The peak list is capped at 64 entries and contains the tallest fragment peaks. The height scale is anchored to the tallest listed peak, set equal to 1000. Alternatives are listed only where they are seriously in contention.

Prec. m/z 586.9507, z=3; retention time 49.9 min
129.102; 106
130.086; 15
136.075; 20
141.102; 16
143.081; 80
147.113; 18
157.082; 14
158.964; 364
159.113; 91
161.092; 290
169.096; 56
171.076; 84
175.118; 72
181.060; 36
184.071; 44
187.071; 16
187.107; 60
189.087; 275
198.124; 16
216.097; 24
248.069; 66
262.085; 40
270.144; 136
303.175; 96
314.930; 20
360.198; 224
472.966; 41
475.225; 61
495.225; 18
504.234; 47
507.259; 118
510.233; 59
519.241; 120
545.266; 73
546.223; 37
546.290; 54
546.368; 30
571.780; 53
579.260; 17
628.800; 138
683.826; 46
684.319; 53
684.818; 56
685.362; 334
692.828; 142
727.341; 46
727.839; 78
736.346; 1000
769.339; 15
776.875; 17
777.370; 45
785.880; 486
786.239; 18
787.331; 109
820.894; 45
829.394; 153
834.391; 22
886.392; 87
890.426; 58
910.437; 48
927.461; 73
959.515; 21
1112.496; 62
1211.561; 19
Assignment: TSVSQNEGRDPLDNAR (99%)
PTMs: none | Formula: C69H115N25O29 | Calculated mass: 1757.8293 Da | Mass error: +0.6 ppm | Intensity explained: 67% | Cleavages seen: 11 of 15 | Observed mass: 1757.830 Da | Termini: one end was not made by the enzyme
Fragment matches: [(159.113, "int SV-CO"), (161.092, "a2"), (169.096, "int SV-H2O"), (171.076, "b2-H2O"), (175.118, "y1"), (187.071, "int EG"), (187.107, "int SV"), (189.087, "b2"), (216.097, "int SQ"), (270.144, "b3-H2O"), (360.198, "y3"), (475.225, "y4"), (507.259, "y9^2+"), (571.780, "y10^2+"), (628.800, "y11^2+"), (683.826, "y12-H2O^2+"), (684.319, "y12-NH3^2+"), (684.818, "y12-NH3^2+ isotope"), (685.362, "y6"), (692.828, "y12^2+"), (727.341, "y13-H2O^2+"), (727.839, "y13-NH3^2+"), (736.346, "y13^2+"), (776.875, "y14-H2O^2+"), (777.370, "y14-NH3^2+"), (785.880, "y14^2+"), (829.394, "y15^2+")]

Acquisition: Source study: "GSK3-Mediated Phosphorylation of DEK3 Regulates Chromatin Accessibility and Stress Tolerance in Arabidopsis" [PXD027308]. Sample origin: Arabidopsis thaliana. Experimental condition: material: seedling nuclei; time: 10 days old; genotype: DEK3 T313D-GFP (phospho-mimic); treatment: GFP immunoprecipitation; extract: anti-GFP pull-down of cross-linked nuclear extract. Cleaved with trypsin. MS instrument: Q Exactive | fragmentation: HCD.